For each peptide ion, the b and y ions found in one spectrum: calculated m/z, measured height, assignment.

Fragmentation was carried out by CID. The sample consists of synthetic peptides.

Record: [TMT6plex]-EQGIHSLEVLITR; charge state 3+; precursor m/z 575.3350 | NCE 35
1067.6207|0.040 (y9)
994.5519|0.020 (b7)
930.5618|0.640 (y8)
881.4678|0.010 (b6)
843.5298|0.410 (y7)
794.4358|0.060 (b5)
775.4430|0.070 (b12 2+)
730.4457|0.660 (y6)
724.9192|0.060 (b11 2+)
668.3771|0.270 (b10 2+)
657.3769|1.000 (b4)
619.3668|0.020 (y11 2+)
611.8351|0.530 (b9 2+)
601.4032|0.460 (y5)
590.8561|0.010 (y10 2+)
562.3009|0.940 (b8 2+)
544.2928|0.220 (b3)
534.3140|0.380 (y9 2+)
502.3347|0.350 (y4)
497.7796|0.240 (b7 2+)
487.2714|0.070 (b2)
465.7846|0.010 (y8 2+)
441.2375|0.630 (b6 2+)
397.7216|0.840 (b5 2+)
389.2507|0.240 (y3)
365.7265|0.020 (y6 2+)
359.2128|0.090 (b1)
276.1666|0.050 (y2)
175.1190|0.020 (y1)

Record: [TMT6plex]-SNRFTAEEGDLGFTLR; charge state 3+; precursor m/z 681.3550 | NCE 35
1455.7114|0.010 (y13)
1308.6431|0.010 (y12)
1207.5953|0.030 (y11)
1136.5582|0.030 (y10)
1035.5421|0.010 (b7)
1007.5156|0.110 (y9)
934.4730|0.100 (b15 2+)
906.4995|0.080 (b6)
878.4730|0.240 (y8)
877.9310|0.100 (b14 2+)
863.4314|0.030 (y15 2+)
835.4623|0.070 (b5)
827.4072|0.160 (b13 2+)
821.4516|0.060 (y7)
806.4099|0.030 (y14 2+)
753.8729|0.250 (b12 2+)
734.4147|0.020 (b4)
725.3622|0.120 (b11 2+)
706.4246|0.570 (y6)
668.8202|1.000 (b10 2+)
654.8251|0.130 (y12 2+)
611.3067|0.060 (b9 2+)
604.3013|0.030 (y11 2+)
593.3406|0.150 (y5)
587.3463|0.050 (b3)
582.7960|0.250 (b8 2+)
568.7828|0.080 (y10 2+)
536.3191|0.030 (y4)
518.2747|0.230 (b7 2+)
504.2614|0.080 (y9 2+)
453.7534|0.050 (b6 2+)
439.7402|0.010 (y8 2+)
431.2452|0.030 (b2)
418.2348|0.030 (b5 2+)
389.2507|0.020 (y3)
353.7159|0.010 (y6 2+)
317.2022|0.010 (b1)
294.1768|0.030 (b3 2+)
288.2030|0.020 (y2)

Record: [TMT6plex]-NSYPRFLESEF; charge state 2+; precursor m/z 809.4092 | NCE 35
1452.7321|0.020 (b10)
1323.6895|0.030 (b9)
1274.6052|0.230 (y10)
1236.6575|0.090 (b8)
1187.5731|0.160 (y9)
1107.6149|0.040 (b7)
1024.5098|0.420 (y8)
994.5308|0.030 (b6)
927.4570|0.030 (y7)
847.4623|0.060 (b5)
771.3560|0.020 (y6)
726.8697|1.000 (b10 2+)
691.3613|0.030 (b4)
662.3484|0.220 (b9 2+)
618.8323|0.930 (b8 2+)
594.3085|0.450 (b3)
554.3110|0.140 (b7 2+)
511.2035|0.020 (y4)
497.7690|0.070 (b6 2+)
431.2452|0.190 (b2)
424.2348|0.180 (b5 2+)
382.1609|0.010 (y3)
344.2131|0.140 (b1)

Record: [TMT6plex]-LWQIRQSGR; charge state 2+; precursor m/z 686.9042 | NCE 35
1198.6895|0.070 (b8)
1141.6680|0.010 (b7)
1054.6359|0.010 (b6)
1030.5541|0.030 (y8)
926.5773|0.050 (b5)
844.4748|0.020 (y7)
770.4763|0.050 (b4)
716.4162|0.010 (y6)
657.3922|1.000 (b3)
603.3322|0.010 (y5)
599.8483|0.130 (b8 2+)
571.3376|0.020 (b7 2+)
529.3336|0.030 (b2)
515.7807|0.030 (y8 2+)
463.7923|0.040 (b5 2+)
447.2310|0.060 (y4)
343.2543|0.080 (b1)
319.1725|0.010 (y3)
302.1697|0.010 (y5 2+)
232.1404|0.010 (y2)

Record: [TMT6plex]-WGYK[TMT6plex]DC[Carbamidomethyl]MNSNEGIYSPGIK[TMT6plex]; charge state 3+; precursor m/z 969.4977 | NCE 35
1843.8507|0.010 (b11)
1798.8666|0.040 (y14)
1638.8358|0.020 (y13)
1600.7653|0.010 (b9)
1507.7954|0.030 (y12)
1399.6903|0.020 (b7)
1393.7524|0.030 (y11)
1306.7205|0.040 (y10)
1268.6498|0.030 (b6)
1266.1086|0.040 (b18 2+)
1246.1217|0.030 (y18 2+)
1217.6110|0.070 (y17 2+)
1209.5665|0.100 (b17 2+)
1192.6775|0.280 (y9)
1181.0558|0.040 (b16 2+)
1136.0793|0.070 (y16 2+)
1132.5294|0.570 (b15 2+)
1108.6191|0.150 (b5)
1089.0134|0.510 (b14 2+)
1063.6349|0.200 (y8)
1007.4818|1.000 (b13 2+)
1006.6135|0.080 (y7)
993.5922|0.360 (b4)
957.4504|0.050 (y15 2+)
950.9398|0.220 (b12 2+)
922.4290|0.690 (b11 2+)
899.9369|0.060 (y14 2+)
893.5294|0.770 (y6)
857.9077|0.260 (b10 2+)
819.9216|0.100 (y13 2+)
800.8862|0.110 (b9 2+)
757.3702|0.220 (b8 2+)
754.4013|0.030 (y12 2+)
730.4661|0.460 (y5)
700.3488|0.080 (b7 2+)
697.3799|0.040 (y11 2+)
653.8638|0.050 (y10 2+)
643.4340|0.900 (y4)
636.3343|0.120 (b3)
634.8286|0.040 (b6 2+)
596.8424|0.020 (y9 2+)
554.8132|0.580 (b5 2+)
546.3813|0.100 (y3)
497.2997|0.030 (b4 2+)
489.3598|0.090 (y2)
473.2710|0.060 (b2)
447.2683|0.010 (y6 2+)
416.2495|0.060 (b1)
376.2757|0.280 (y1)